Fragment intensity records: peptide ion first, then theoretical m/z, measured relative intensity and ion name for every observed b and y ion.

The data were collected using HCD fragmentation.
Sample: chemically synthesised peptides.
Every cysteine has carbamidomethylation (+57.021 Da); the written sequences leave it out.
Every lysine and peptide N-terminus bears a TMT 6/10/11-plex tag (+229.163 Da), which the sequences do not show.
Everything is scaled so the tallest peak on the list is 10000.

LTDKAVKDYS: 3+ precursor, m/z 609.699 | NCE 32
343.254/1579 b1,444.302/263 b2,458.797/1053 b4++,494.316/790 b5++,543.850/1316 b6++,559.329/6317 b3,634.884/10000 y7++,692.398/1053 y8++,741.398/1316 y4,742.922/4213 y9++,
840.466/790 y5,911.504/790 y6

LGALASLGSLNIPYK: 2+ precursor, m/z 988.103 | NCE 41
343.254/2400 b1,376.276/5498 y1,400.276/3201 b2,471.313/6099 b3,539.339/1100 y2,584.397/4099 b4,636.392/10000 y3,655.434/3201 b5,742.466/2700 b6,749.476/800 y4,
855.550/800 b7,863.519/300 y5,912.572/900 b8,976.603/100 y6,999.604/1100 b9,1112.688/300 b10,1120.656/200 y8,1226.731/1100 b11,1339.815/100 b12

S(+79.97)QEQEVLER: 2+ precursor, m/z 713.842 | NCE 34
175.119/10000 y1,304.162/1300 y2,397.169/2600 b1,417.246/1899 y3,516.314/4399 y4,525.227/300 b2,645.357/1500 y5,654.270/1600 b3,773.415/2800 y6,782.328/1200 b4,
902.458/1899 y7,911.371/2600 b5,1010.439/1801 b6,1030.516/2500 y8,1123.523/600 b7,1252.566/700 b8

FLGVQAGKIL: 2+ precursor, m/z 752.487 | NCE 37
377.239/10000 b1,490.323/5601 b2,547.344/5298 b3,602.444/1300 y3,630.397/9302 b8++,646.413/3899 b4,659.465/3401 y4,686.939/4299 b9++,730.502/4199 y5,774.471/4299 b5,
845.508/2100 b6,858.561/3799 y6,902.530/700 b7,957.629/1500 y7,1014.651/5098 y8,1127.735/2800 y9

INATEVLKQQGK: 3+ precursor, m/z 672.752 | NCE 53
343.254/9702 b1,376.276/2900 y1,433.297/4900 y2,457.297/10000 b2,528.334/5000 b3,561.356/2100 y3,629.382/3999 b4,689.414/1400 y4,758.425/6802 b5,857.493/2000 b6,
970.577/600 b7

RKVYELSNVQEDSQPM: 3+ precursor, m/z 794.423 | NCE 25
150.058/200 y1,247.111/10000 y2,375.170/100 y3,724.935/300 b8++,774.469/600 b9++,838.498/900 b10++,903.020/600 b11++,960.533/1100 b12++,1004.049/1000 b13++,1068.078/6602 b14++

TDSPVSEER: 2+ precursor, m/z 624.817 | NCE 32
175.119/5801 y1,304.162/7900 y2,331.218/1000 b1,446.245/7402 b2,520.236/500 y4,533.277/2700 b3,630.330/400 b4,716.357/1899 y6,729.398/4399 b5,803.389/10000 y7,
816.430/3000 b6,918.416/2200 y8,945.473/8799 b7,1074.515/5298 b8

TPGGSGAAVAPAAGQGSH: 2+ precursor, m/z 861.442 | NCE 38
156.077/10000 y1,243.109/2900 y2,300.130/3999 y3,331.218/6699 b1,428.189/600 y4,485.210/2900 y5,485.292/500 b3,542.314/400 b4,556.247/2100 y6,627.284/600 y7,
629.346/600 b5,686.367/900 b6,724.337/3701 y8,757.404/2400 b7,795.374/1200 y9,828.441/5298 b8,894.443/200 y10,927.510/4099 b9,965.480/200 y11,998.547/4199 b10,
1095.600/100 b11,1166.637/500 b12,1237.674/300 b13,1294.695/200 b14,1391.666/200 y17,1422.754/100 b15

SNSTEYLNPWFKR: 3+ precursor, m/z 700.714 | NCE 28
317.202/1923 b1,431.245/961 b2,481.792/6729 y5++,518.277/769 b3,538.814/2693 y6++,595.356/961 y7++,619.325/1154 b4,676.887/7114 y8++,748.367/10000 b5,791.933/961 y10++,
835.449/2115 y11++,892.470/1923 y12++,911.431/4038 b6,962.577/3076 y5,963.512/3269 b12++,1024.515/2500 b7,1076.620/1154 y6,1138.558/3269 b8